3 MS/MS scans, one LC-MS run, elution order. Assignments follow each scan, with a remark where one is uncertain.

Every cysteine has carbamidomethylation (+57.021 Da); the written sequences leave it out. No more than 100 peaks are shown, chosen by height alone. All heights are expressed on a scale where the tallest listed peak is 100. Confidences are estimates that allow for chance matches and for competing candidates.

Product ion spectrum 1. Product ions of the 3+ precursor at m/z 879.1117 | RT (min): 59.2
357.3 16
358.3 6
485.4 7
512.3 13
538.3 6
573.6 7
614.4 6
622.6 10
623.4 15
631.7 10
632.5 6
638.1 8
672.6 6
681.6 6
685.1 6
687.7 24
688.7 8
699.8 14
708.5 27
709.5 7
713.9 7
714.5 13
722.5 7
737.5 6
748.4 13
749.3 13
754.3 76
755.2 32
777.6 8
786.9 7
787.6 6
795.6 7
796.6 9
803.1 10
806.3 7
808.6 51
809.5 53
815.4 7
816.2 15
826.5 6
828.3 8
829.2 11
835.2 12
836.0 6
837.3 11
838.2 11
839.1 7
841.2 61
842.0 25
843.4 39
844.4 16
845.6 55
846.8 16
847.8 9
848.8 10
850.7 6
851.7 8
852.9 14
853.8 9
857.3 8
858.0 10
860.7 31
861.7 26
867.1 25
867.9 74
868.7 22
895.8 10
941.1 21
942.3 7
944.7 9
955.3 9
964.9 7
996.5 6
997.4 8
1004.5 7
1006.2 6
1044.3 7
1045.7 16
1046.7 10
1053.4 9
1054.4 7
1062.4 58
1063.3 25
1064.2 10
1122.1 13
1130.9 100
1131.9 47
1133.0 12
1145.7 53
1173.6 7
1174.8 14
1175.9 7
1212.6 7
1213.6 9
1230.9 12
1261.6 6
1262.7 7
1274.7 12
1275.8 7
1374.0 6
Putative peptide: NPYHN(deam)QIHAADVTQTVHCFLLR, tentative; else NPYHNQIHAADVTQTVHCFLLR isolated at M+1, doubtful; else NPYHNQIHAADVTQ(deam)TVHCFLLR, doubtful; else NPYHNQ(deam)IHAADVTQTVHCFLLR, doubtful
A deamidated peptide is hard to tell from a heavier isotope of the unmodified one.
Peak identities (top candidate): 708.5 (y5), 845.6 (y6), 944.7 (y7), 1045.7 (y8), 1173.6 (y9), 1274.7 (y10), 1374.0 (y11), 687.7 (y11 2+), 816.2 (y14 2+), 941.1 (y16 2+), 1062.4 (y18 2+), 1130.9 (y19 2+), 841.2 (y21 3+), 512.3 (b4), 1262.7 (b11), 681.6 (b12 2+), 1174.8 (b20 2+), 357.3 (b3-H2O), 737.5 (b6-H2O), 709.5 (y5 isotope), 1046.7 (y8 isotope), 1275.8 (y10 isotope)

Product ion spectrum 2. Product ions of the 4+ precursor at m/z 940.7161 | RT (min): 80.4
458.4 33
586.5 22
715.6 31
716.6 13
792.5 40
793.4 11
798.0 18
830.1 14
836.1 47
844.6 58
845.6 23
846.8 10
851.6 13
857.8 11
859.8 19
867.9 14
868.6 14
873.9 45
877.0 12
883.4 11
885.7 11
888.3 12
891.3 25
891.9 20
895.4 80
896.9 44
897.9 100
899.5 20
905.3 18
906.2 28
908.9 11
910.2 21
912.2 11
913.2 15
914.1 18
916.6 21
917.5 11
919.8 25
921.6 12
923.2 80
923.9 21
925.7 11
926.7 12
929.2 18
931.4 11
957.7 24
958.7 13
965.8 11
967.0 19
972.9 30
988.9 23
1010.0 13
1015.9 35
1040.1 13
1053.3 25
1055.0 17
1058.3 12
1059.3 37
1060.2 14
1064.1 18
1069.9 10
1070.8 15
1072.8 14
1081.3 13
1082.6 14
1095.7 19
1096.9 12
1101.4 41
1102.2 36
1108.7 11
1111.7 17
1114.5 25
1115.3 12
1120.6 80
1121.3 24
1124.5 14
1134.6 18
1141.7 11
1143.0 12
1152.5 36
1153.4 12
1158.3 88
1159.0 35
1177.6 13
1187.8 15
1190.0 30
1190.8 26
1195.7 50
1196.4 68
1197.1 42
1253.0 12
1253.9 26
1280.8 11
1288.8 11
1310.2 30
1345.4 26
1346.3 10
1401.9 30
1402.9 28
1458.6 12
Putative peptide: SAHLCQPEGIHICDGTEAENTAILALLEEQGLIR isolated at M+1, leaning; else SAHLCQPEGIHICDGTEAEN(deam)TAILALLEEQGLIR, doubtful
Peak identities (top candidate): 458.4 (y4), 586.5 (y5), 715.6 (y6), 844.6 (y7), 957.7 (y8), 1070.8 (y9), 1141.7 (y10), 988.9 (b18 2+), 836.1 (b23 3+), 873.9 (b24 3+), 1345.4 (b25 2+), 1401.9 (b26 2+), 1458.6 (b27 2+), 972.9 (b27 3+), 1120.6 (b31 3+), 1158.3 (b32 3+), 1101.4 (b30 3+ or b20-H2O 2+), 716.6 (y6 isotope), 845.6 (y7 isotope), 958.7 (y8 isotope)

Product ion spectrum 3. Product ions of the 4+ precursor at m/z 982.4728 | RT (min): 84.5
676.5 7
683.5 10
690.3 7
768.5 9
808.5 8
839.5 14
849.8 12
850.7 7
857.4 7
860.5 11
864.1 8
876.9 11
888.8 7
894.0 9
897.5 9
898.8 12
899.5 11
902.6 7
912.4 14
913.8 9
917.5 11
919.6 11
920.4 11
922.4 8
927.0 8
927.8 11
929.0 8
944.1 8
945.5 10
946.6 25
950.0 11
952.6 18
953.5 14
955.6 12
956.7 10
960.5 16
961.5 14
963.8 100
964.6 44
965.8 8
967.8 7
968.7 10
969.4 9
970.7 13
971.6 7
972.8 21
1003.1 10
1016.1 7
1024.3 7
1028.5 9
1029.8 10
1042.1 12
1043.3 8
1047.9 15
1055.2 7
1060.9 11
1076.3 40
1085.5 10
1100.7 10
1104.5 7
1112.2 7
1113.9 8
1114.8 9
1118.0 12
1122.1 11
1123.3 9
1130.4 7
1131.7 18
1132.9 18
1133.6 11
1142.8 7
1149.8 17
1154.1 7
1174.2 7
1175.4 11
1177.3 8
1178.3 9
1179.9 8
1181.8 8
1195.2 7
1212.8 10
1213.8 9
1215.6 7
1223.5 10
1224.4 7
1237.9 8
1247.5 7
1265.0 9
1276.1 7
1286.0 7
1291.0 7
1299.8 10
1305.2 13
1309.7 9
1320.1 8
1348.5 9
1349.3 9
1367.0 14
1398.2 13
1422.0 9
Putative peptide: LTLACGGIALNSFDDLNPDCLGHAGLVYEYTLGEEK isolated at M+1, leaning; else LTLACGGIALNSFDDLN(deam)PDCLGHAGLVYEYTLGEEK, doubtful
Peak identities (top candidate): 676.5 (y6), 839.5 (y7), 968.7 (y8), 1131.7 (y9), 1076.3 (y19 2+), 1247.5 (y22 2+), 1422.0 (y25 2+), 970.7 (b10), 1398.2 (b27 2+), 768.5 (b8-H2O), 952.6 (b10-H2O), 971.6 (b10 isotope)

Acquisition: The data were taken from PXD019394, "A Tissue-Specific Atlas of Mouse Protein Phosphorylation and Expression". The sample analysed here came from Mus musculus. Tissue protein extracts separated by SDS-PAGE (65 µg), gel slices digested in-gel with trypsin; phosphopeptides enriched by SCX fractionation and IMAC; LC-MS/MS on LTQ-Velos-Orbitrap. The sample: run type: fraction series; material: brain; extract: whole proteome, in-gel tryptic digest; fraction: 7. For digestion, trypsin was used. Fragmentation by CID. Fragment tolerance: 0.5 m/z.